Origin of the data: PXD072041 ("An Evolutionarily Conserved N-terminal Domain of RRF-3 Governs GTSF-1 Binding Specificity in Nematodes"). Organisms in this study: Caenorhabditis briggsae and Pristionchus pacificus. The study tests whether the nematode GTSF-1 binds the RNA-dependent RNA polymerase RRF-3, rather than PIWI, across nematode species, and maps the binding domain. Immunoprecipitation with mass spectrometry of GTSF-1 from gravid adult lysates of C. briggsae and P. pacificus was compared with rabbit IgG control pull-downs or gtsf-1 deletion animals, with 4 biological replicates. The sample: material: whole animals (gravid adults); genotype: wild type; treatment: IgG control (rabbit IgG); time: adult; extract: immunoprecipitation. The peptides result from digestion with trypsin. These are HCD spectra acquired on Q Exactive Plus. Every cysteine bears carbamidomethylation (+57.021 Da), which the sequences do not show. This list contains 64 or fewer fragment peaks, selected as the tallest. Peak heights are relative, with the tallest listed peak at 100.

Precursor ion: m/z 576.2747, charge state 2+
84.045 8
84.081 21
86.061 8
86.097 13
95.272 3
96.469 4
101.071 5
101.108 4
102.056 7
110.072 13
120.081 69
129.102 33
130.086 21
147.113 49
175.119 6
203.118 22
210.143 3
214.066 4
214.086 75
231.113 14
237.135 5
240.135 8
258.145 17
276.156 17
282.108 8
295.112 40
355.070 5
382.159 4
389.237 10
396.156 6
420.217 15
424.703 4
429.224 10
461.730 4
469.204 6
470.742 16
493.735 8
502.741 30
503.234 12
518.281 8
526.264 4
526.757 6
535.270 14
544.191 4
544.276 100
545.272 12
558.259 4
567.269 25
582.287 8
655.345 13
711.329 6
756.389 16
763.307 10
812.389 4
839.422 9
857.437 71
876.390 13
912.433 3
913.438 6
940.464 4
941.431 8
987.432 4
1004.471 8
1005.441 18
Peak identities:
y1+: 147.113
y2+: 276.156
y3+: 389.237
y4+: 518.281
y5+: 655.345
y6+: 756.389
y7+: 857.437
y7++: 429.224
y8+: 1004.471
y8++: 502.741
b2+: 295.112
b3+: 396.156
b6+: 763.307
b6++: 382.159
b7+: 876.390
b8+: 1005.441
y1-H2O+: 129.102
y1-NH3+: 130.086
y2-H2O+: 258.145
y7-H2O+: 839.422
y7-H2O++: 420.217
y8-CH4SO++: 470.742
y8-H2O++: 493.735
b2-CH4SO+: 231.113
b7-CH4SO+: 812.389
b8-CH4SO+: 941.431
b8-H2O+: 987.432
p-CH4SO++: 544.276
p-H2O++: 567.269
int TTHE: 469.204
E-H2O immonium: 84.045
K-NH3 immonium: 84.081
L/I immonium: 86.097
K immonium: 101.108
E immonium: 102.056
H immonium: 110.072
F immonium: 120.081
Call: FM[Oxidation]TTHEIEK, probability 99%
PTMs: oxidation on M2; Theoretical neutral mass: 1150.5329 Da; Mass error: +1.7 ppm; Intensity explained: 75%